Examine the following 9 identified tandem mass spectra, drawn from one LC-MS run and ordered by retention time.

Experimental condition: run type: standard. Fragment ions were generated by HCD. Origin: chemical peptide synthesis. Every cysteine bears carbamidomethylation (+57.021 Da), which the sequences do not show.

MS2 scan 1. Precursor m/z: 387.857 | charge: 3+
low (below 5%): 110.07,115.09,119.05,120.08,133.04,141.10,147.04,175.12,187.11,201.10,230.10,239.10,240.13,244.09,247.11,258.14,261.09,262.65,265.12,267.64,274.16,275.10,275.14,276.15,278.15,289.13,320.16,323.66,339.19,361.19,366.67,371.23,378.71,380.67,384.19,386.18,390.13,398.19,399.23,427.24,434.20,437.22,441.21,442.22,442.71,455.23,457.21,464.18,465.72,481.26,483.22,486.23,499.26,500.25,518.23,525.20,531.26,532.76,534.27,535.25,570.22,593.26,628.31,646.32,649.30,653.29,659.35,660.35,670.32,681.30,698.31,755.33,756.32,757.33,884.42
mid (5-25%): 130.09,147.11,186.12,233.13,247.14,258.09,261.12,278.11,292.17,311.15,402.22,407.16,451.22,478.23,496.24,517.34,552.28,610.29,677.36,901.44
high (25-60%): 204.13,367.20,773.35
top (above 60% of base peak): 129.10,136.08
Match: PYKYNEYGK
Reliability: almost certain
Mods: none; Calculated mass: 1160.5502 Da; Matched intensity: 70%; Residues whose order the peaks leave open: none
Ions assigned: {"129.10": "y1-H2O", "136.08": "imm Y", "773.35": "y6", "204.13": "y2", "367.20": "y3", "147.11": "y1", "130.09": "y1-NH3", "233.13": "a2", "407.16": "internal YNE", "478.23": "y4-H2O", "610.29": "y5", "451.22": "y7++", "261.12": "b2", "186.12": "y2-H2O", "292.17": "internal YK", "552.28": "b4", "496.24": "y4", "278.11": "internal YN", "901.44": "y7", "532.76": "y8++", "244.09": "internal NE", "442.71": "y7-NH3++", "455.23": "internal YKY", "756.32": "y6-NH3", "187.11": "y2-NH3", "755.33": "y6-H2O", "649.30": "b5-NH3", "535.25": "b4-NH3", "593.26": "y5-NH3", "534.27": "b4-H2O", "442.22": "y7-H2O++", "267.64": "b4-H2O++", "884.42": "y7-NH3", "464.18": "internal NEYG", "398.19": "b6++"}

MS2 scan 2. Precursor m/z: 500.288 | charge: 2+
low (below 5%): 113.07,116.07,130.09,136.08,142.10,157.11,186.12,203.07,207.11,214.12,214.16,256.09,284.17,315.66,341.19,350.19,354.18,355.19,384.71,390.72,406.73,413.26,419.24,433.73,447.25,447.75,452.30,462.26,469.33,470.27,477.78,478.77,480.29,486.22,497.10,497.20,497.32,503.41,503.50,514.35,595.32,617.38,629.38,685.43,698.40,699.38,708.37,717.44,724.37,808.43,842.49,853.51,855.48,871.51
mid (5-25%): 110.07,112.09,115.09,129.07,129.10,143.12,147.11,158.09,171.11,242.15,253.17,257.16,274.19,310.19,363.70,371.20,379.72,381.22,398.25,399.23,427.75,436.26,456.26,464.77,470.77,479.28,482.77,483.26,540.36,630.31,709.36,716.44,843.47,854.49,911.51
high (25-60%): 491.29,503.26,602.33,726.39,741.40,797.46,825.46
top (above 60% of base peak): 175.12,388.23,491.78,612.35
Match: AGIRVDNVR
Reliability: almost certain
Mods: none; Calculated mass: 998.5621 Da; Matched intensity: 78%; Residues whose order the peaks leave open: none
Ions assigned: {"491.78": "parent-NH3++", "388.23": "y3", "612.35": "b6", "175.12": "y1", "726.39": "b7", "602.33": "y5", "741.40": "y6-NH3", "797.46": "a8", "491.29": "parent-H2O++", "503.26": "y4", "825.46": "b8", "371.20": "y3-NH3", "158.09": "y1-NH3", "398.25": "b4", "456.26": "y8-NH3++", "427.75": "y7-NH3++", "381.22": "b4-NH3", "143.12": "internal GI-CO", "112.09": "imm R-NH3", "436.26": "y7++", "854.49": "y7-NH3", "911.51": "y8-NH3", "257.16": "y2-NH3", "363.70": "b7++", "274.19": "y2", "379.72": "y6++", "709.36": "b7-NH3", "464.77": "y8++", "129.07": "b2", "171.11": "internal GI", "242.15": "b3", "595.32": "b6-NH3", "698.40": "a7", "497.32": "b5", "808.43": "b8-NH3", "871.51": "y7", "480.29": "b5-NH3", "157.11": "y1-H2O", "214.16": "a3", "355.19": "b7-NH3++", "214.12": "internal NV", "186.12": "internal NV-CO", "469.33": "a5", "708.37": "b7-H2O"}

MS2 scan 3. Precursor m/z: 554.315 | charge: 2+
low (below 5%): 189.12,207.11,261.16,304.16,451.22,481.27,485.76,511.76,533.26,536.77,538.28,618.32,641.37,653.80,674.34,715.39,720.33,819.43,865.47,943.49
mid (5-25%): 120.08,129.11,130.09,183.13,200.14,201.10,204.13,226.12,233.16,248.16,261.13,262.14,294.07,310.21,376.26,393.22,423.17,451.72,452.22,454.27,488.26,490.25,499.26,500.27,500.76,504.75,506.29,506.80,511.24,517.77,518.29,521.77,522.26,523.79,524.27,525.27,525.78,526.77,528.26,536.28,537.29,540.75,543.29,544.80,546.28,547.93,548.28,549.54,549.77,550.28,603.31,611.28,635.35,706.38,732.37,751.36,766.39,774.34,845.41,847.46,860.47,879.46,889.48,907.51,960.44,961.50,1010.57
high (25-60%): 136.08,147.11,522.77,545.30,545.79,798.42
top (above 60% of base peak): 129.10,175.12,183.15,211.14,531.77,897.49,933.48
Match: PIVYCVKTK
Reliability: almost certain
Mods: only the fixed ones; Calculated mass: 1106.6158 Da; Matched intensity: 38%; Residues whose order the peaks leave open: C5-V6
Ions assigned: {"897.49": "y7", "129.10": "y1-H2O", "183.15": "a2", "211.14": "b2", "798.42": "y6", "147.11": "y1", "136.08": "imm Y", "310.21": "b3", "130.09": "y1-NH3", "1010.57": "y8", "635.35": "y5", "248.16": "y2", "423.17": "internal VYC", "376.26": "y3", "860.47": "b7", "732.37": "b6"}

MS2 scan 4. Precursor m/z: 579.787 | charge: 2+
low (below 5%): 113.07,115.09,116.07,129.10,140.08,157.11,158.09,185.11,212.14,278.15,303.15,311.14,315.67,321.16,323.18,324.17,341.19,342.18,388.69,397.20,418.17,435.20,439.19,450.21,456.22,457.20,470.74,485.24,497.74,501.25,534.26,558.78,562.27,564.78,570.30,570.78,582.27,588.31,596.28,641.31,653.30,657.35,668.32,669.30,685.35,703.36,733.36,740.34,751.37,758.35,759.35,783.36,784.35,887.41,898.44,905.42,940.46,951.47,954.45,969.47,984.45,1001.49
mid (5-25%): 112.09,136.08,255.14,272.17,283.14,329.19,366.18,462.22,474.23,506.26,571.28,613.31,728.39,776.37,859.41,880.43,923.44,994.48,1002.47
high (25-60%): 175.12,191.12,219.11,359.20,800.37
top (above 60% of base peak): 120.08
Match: FAFYRDSPR
Reliability: almost certain
Mods: none; Calculated mass: 1157.5618 Da; Matched intensity: 82%; Residues whose order the peaks leave open: none
Ions assigned: {"120.08": "imm F", "359.20": "y3", "191.12": "a2", "219.11": "b2", "175.12": "y1", "800.37": "b6", "923.44": "y7-NH3", "776.37": "y6-NH3", "994.48": "y8-NH3", "613.31": "y5-NH3", "474.23": "y4", "255.14": "y2-NH3", "272.17": "y2", "571.28": "parent-NH3++", "283.14": "internal FY-CO", "366.18": "b3", "112.09": "imm R-NH3", "136.08": "imm Y", "462.22": "y7-NH3++", "859.41": "a7", "506.26": "y8++", "685.35": "b5", "570.78": "parent-H2O++", "470.74": "y7++", "887.41": "b7", "158.09": "y1-NH3", "397.20": "y6++", "342.18": "y3-NH3", "341.19": "y3-H2O", "457.20": "y4-NH3", "311.14": "internal FY", "388.69": "y6-NH3++", "456.22": "y4-H2O", "315.67": "y5++", "497.74": "y8-NH3++", "157.11": "y1-H2O", "582.27": "internal FYRD", "657.35": "a5", "984.45": "b8", "435.20": "b7-H2O++", "940.46": "y7", "668.32": "b5-NH3"}

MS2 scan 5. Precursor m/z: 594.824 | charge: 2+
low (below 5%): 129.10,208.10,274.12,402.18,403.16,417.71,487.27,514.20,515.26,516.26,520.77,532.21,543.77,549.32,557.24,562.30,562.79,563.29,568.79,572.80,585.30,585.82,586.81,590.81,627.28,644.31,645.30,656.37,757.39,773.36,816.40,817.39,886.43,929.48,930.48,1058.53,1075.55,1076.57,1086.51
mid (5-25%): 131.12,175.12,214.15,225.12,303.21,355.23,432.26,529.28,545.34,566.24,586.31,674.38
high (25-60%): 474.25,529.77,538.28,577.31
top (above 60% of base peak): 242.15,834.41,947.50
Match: LQICELEKR
Reliability: almost certain
Mods: only the fixed ones; Calculated mass: 1187.6332 Da; Matched intensity: 85%; Residues whose order the peaks leave open: none
Ions assigned: {"947.50": "y7", "242.15": "b2", "834.41": "y6", "474.25": "y7++", "538.28": "y8++", "529.77": "y8-NH3++", "303.21": "y2", "674.38": "y5", "225.12": "b2-NH3", "529.28": "y8-H2O++", "355.23": "b3", "175.12": "y1", "545.34": "y4", "586.31": "parent-NH3++", "432.26": "y3", "214.15": "a2", "585.82": "parent-H2O++", "886.43": "b7", "417.71": "y6++", "644.31": "b5", "403.16": "internal ICE", "1058.53": "y8-NH3", "817.39": "y6-NH3", "757.39": "b6", "274.12": "internal IC", "515.26": "b4", "929.48": "y7-H2O", "816.40": "y6-H2O", "532.21": "internal CELE", "627.28": "b5-NH3", "487.27": "a4", "656.37": "y5-H2O", "402.18": "internal QIC"}

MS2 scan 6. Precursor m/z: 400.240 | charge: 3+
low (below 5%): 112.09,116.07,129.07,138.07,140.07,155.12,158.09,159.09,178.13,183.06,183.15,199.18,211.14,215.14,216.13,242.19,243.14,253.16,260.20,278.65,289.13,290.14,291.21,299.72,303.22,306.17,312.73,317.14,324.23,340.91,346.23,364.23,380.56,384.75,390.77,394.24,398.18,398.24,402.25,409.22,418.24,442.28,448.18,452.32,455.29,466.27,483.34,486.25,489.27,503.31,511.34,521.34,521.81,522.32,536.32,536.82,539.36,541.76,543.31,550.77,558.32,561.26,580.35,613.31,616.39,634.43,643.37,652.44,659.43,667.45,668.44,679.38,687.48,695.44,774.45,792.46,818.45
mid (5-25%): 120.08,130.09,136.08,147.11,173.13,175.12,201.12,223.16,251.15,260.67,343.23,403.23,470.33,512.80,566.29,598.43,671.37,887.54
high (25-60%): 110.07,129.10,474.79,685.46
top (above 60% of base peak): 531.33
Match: HLLRLYLDR
Reliability: almost certain
Mods: none; Calculated mass: 1197.6982 Da; Matched intensity: 49%; Residues whose order the peaks leave open: none
Ions assigned: {"531.33": "y8++", "474.79": "y7++", "110.07": "imm H", "175.12": "y1", "223.16": "a2", "251.15": "b2", "512.80": "b8++", "403.23": "y3", "566.29": "y4", "136.08": "imm Y", "260.67": "b4++", "679.38": "y5", "503.31": "b4-NH3", "616.39": "b5-NH3", "418.24": "y6++", "290.14": "y2", "455.29": "b7++", "112.09": "imm R-NH3", "158.09": "y1-NH3", "466.27": "y7-NH3++", "818.45": "y6-NH3", "364.23": "b3", "346.23": "b3-H2O"}

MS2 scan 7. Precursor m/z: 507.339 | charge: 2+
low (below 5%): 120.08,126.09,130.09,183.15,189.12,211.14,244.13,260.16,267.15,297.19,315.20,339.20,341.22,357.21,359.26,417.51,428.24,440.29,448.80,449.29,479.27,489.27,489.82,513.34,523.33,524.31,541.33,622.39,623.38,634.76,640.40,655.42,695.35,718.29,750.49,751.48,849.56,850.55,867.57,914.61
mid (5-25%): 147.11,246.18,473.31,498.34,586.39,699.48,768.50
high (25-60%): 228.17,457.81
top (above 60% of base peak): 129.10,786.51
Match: VKSILNIVK
Reliability: almost certain
Mods: none; Calculated mass: 1012.6645 Da; Matched intensity: 88%; Residues whose order the peaks leave open: none
Ions assigned: {"786.51": "y7", "129.10": "y1-H2O", "457.81": "y8++", "228.17": "b2", "498.34": "parent-H2O++", "147.11": "y1", "586.39": "y5", "699.48": "y6", "768.50": "b7", "246.18": "y2", "473.31": "y4", "867.57": "b8", "449.29": "y8-NH3++", "315.20": "b3", "914.61": "y8", "130.09": "y1-NH3", "359.26": "y3", "448.80": "y8-H2O++", "211.14": "b2-NH3", "655.42": "b6", "297.19": "b3-H2O", "751.48": "b7-NH3", "850.55": "b8-NH3", "440.29": "internal LNIV", "341.22": "internal ILN", "849.56": "b8-H2O", "750.49": "b7-H2O"}

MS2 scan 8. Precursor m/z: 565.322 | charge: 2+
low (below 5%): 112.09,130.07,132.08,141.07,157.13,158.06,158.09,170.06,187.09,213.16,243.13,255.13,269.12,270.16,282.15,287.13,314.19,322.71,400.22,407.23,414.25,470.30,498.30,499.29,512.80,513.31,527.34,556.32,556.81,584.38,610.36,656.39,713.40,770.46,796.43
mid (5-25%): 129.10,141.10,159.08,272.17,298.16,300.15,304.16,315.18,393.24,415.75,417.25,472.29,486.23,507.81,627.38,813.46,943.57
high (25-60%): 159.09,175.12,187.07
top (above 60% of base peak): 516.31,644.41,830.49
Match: DALWKVLER
Reliability: almost certain
Mods: none; Calculated mass: 1128.6291 Da; Matched intensity: 87%; Residues whose order the peaks leave open: none
Ions assigned: {"644.41": "y5", "830.49": "y6", "516.31": "y4", "159.09": "imm W", "187.07": "b2", "175.12": "y1", "417.25": "y3", "159.08": "a2", "300.15": "b3", "415.75": "y6++", "943.57": "y7", "315.18": "internal WK", "472.29": "y7++", "304.16": "y2", "507.81": "y8++", "627.38": "y5-NH3", "813.46": "y6-NH3", "486.23": "b4", "322.71": "y5++", "414.25": "internal WKV", "287.13": "y2-NH3", "400.22": "y3-NH3", "713.40": "b6", "407.23": "y6-NH3++", "527.34": "internal LWKV", "499.29": "y4-NH3", "556.81": "parent-NH3++", "556.32": "parent-H2O++", "314.19": "y5-NH3++", "243.13": "internal LE", "158.09": "y1-NH3", "213.16": "internal VL", "112.09": "imm R-NH3", "282.15": "b3-H2O", "498.30": "y4-H2O", "470.30": "internal KVLE"}

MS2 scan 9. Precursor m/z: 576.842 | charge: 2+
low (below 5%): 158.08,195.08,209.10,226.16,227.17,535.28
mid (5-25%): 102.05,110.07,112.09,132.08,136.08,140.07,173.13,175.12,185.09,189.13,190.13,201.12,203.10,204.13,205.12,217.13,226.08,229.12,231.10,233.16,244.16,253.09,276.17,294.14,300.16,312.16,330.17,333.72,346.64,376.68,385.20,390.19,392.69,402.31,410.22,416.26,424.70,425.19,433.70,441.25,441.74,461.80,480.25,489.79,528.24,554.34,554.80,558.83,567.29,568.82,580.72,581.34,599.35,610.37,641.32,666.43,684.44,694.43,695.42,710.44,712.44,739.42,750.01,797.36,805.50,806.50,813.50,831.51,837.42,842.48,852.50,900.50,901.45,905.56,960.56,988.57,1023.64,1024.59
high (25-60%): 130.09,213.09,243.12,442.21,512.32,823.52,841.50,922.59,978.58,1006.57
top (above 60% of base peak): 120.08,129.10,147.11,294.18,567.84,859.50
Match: ETVLRIFFK
Reliability: almost certain
Mods: none; Calculated mass: 1151.6703 Da; Matched intensity: 65%; Residues whose order the peaks leave open: none
Ions assigned: {"567.84": "parent-H2O++", "147.11": "y1", "129.10": "y1-H2O", "294.18": "y2", "120.08": "imm F", "859.50": "b7", "922.59": "y7", "1006.57": "b8", "823.52": "y6", "130.09": "y1-NH3", "841.50": "b7-H2O", "512.32": "y8++", "213.09": "b2-H2O", "978.58": "a8", "988.57": "b8-H2O", "710.44": "y5", "694.43": "b6-H2O", "599.35": "b5", "203.10": "a2", "831.51": "a7", "231.10": "b2", "712.44": "b6", "581.34": "b5-H2O", "441.25": "y3", "461.80": "y7++", "312.16": "b3-H2O", "201.12": "internal TV", "842.48": "b7-NH3", "276.17": "y2-H2O", "1023.64": "y8", "554.34": "y4", "684.44": "a6", "173.13": "internal TV-CO", "330.17": "b3", "102.05": "a1", "806.50": "y6-NH3", "905.56": "y7-NH3", "112.09": "imm R-NH3"}